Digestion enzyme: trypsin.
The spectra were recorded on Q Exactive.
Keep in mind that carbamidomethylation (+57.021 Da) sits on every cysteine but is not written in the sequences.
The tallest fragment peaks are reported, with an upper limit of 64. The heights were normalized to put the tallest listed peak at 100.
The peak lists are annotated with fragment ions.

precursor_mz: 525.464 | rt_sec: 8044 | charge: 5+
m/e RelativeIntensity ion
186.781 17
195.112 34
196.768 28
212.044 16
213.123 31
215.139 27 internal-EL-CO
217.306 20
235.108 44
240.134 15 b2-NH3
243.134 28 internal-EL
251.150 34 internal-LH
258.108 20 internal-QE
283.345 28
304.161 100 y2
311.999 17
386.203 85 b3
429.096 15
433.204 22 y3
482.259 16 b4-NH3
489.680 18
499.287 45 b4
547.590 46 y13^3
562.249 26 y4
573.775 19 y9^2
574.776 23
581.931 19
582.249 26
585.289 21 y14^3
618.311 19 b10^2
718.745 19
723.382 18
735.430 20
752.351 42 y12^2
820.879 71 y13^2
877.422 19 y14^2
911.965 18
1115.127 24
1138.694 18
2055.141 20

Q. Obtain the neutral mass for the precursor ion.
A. 2622.284 Da; that is (m/z − 1.00728) times 5.

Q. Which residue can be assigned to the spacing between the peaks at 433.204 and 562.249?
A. Delta = 129.045; match: glutamate (E) (residue mass 129.043).

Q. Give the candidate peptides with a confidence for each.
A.
  KQELEEILHDLEARVEEEEER (prob. 99%)

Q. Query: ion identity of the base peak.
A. At m/z 304.161: y2, corresponding to the last 2 residues (ER), charge 1+.

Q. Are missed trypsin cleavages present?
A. The peptide has 2, after K1 and R14.

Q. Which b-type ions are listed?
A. b3, b4 and b10.